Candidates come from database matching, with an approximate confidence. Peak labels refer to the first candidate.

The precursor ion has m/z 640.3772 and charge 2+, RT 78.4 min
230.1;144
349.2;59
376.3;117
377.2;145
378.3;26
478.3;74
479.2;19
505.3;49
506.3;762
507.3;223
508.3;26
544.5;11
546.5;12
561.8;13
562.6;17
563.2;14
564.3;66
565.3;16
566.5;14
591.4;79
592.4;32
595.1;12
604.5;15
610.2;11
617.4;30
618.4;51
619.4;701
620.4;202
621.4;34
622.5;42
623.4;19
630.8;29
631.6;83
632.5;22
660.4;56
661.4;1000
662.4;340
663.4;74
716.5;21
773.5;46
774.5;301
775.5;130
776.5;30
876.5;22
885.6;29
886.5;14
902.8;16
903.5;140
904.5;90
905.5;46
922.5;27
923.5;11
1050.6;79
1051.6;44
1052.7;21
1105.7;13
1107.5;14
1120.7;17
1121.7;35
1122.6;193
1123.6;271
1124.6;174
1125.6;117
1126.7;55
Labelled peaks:
y1: 376.3
y2: 507.3
y3: 564.3
y4: 661.4
y5: 774.5
y6: 903.5
b1: 377.2
b2: 506.3
b3: 619.4
b4: 716.5
b5: 773.5
y6-H2O: 885.6
a1: 349.2
a2: 478.3
a3: 591.4
a6: 876.5
precursor-H2O 2+: 631.6
b1 M+1: 378.3
y2 M+1: 508.3
y3 M+1: 565.3
b3 M+1: 620.4
y4 M+1: 662.4
y5 M+1: 775.5
Possible identities:
1. [TMT6plex]-FELPGMK[TMT6plex]	0.99
Mods: a TMT 6/10/11-plex tag on the N-terminus and a TMT 6/10/11-plex tag on K7; Elemental formula: C54[13C]8H100N10[15N]2O14S; Calculated monoisotopic mass: 1278.7412 Da; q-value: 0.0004; Organism: Synechococcus elongatus

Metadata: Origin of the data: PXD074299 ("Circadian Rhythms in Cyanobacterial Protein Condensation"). In terms of species, the sample is from Synechococcus elongatus PCC 7942 = FACHB-805. Sample conditions: strain: PCC 7942; time: dusk; extract: soluble supernatant fraction. Digestion of the proteins employed trypsin. Data were collected with CID fragmentation on Orbitrap Fusion Lumos. Fragment masses are of low resolution, good to about 0.5 m/z.